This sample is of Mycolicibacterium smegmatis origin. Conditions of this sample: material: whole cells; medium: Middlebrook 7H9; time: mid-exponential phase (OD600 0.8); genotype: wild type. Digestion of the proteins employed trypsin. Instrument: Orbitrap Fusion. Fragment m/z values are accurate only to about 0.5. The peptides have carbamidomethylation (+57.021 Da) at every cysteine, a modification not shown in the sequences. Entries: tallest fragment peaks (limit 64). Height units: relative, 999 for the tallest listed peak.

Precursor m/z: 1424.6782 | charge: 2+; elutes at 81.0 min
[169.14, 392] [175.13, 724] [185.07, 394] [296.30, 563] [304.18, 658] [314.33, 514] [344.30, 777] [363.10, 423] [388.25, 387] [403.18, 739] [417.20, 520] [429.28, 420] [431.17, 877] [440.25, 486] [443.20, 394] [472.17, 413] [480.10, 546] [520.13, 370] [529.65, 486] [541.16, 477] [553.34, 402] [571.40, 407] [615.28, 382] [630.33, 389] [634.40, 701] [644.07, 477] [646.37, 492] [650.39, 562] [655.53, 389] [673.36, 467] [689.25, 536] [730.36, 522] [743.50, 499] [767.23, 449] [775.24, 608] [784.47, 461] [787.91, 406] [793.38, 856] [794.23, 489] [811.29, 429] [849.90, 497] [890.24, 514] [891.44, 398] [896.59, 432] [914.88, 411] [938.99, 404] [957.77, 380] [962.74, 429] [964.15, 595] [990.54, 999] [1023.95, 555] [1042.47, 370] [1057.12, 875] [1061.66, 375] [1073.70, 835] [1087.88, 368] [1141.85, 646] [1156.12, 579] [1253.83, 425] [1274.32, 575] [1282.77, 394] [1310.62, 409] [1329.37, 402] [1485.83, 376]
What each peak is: {"175.13": "y1 +R", "304.18": "y2 +E", "634.40": "y6", "990.54": "y10", "1061.66": "y11 +A", "1485.83": "y15", "743.50": "y15^2", "811.29": "b7", "431.17": "b4-H2O", "646.37": "b6-H2O", "793.38": "b7-H2O", "794.23": "b7-H2O iso1"}
Best candidate: EYGVSQM(+15.99)PVVGAEPPVMAGEVAGSVSER (0.90)
Modifications: oxidation on M7
Precursor error: -0.0 ppm
Cleavages seen: 7 of 27
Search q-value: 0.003
Protein's organism: Mycolicibacterium smegmatis